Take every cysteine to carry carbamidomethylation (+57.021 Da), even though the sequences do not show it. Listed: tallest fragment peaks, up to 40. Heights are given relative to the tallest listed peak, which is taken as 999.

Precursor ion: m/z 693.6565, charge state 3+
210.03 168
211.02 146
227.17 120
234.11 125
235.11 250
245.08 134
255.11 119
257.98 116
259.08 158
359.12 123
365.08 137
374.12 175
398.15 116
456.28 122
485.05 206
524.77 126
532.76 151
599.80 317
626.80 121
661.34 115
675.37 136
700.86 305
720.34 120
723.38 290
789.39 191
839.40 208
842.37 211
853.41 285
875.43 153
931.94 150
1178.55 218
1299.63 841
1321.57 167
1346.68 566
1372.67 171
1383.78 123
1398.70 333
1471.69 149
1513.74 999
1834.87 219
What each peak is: 245.08 = b2, 374.12 = b3, 723.38 = y12^2, 853.41 = y14^2, 1346.68 = y11, 1834.87 = y15
Best match: DEEEMVGQFHLENFNLK
Certainty: 0.90
Mass error: +3.0 ppm | Backbone bonds with an ion: 4 of 16 | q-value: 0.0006 | Protein match: Required for respiratory growth protein 8, mitochondrial (RRG8, Q06109) | Location: 52-68

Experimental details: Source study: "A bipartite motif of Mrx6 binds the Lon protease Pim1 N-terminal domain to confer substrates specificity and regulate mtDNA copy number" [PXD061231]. The analysed material came from Saccharomyces cerevisiae. For digestion, trypsin was used. Which instrument? impact II. Peaks come from MaxQuant's processed lists, in which most multiply charged fragments are given as 1+.